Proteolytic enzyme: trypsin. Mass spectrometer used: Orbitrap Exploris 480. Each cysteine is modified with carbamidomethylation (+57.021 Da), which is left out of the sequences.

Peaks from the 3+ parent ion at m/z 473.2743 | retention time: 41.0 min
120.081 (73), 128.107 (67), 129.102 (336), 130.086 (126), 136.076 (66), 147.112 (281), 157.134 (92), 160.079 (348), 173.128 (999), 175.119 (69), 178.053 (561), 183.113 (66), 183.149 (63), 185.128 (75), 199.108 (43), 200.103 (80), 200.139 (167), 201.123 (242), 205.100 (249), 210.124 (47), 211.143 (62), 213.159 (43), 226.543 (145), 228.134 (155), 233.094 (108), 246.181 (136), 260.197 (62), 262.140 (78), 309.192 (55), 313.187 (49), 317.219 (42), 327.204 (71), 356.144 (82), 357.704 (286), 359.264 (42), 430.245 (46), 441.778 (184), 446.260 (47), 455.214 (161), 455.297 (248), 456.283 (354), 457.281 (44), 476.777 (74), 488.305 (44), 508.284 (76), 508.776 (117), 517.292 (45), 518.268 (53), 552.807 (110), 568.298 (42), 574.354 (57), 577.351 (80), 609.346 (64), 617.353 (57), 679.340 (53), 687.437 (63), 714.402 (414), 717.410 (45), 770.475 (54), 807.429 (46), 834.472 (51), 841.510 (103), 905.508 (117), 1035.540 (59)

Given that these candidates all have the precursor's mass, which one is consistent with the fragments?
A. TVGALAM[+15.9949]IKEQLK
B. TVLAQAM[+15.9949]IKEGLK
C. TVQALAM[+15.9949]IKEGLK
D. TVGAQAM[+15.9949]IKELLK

TVLAQAM[+15.9949]IKEGLK, option B. Matched b and y ion counts: 6 for A, 12 for B, 10 for C and 4 for D.

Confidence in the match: secure, 99%
Fragment matches:
m/z 173.128: a2
m/z 129.102: y1-18
m/z 147.112: y1
m/z 201.123: b2
m/z 130.086: y1-17
m/z 508.776: y9-17(2+)
m/z 905.508: y8
m/z 552.807: y10(2+)
m/z 841.510: y8-64
m/z 577.351: y11-64(2+)
m/z 508.284: y9-18(2+)
m/z 183.113: b2-18
m/z 609.346: y11(2+)
m/z 687.437: y6
m/z 260.197: y2
m/z 574.354: y5
m/z 770.475: y7-64
m/z 834.472: y7
m/z 313.187: internal-LAQ
m/z 446.260: y4
m/z 517.292: y9(2+)
m/z 317.219: y3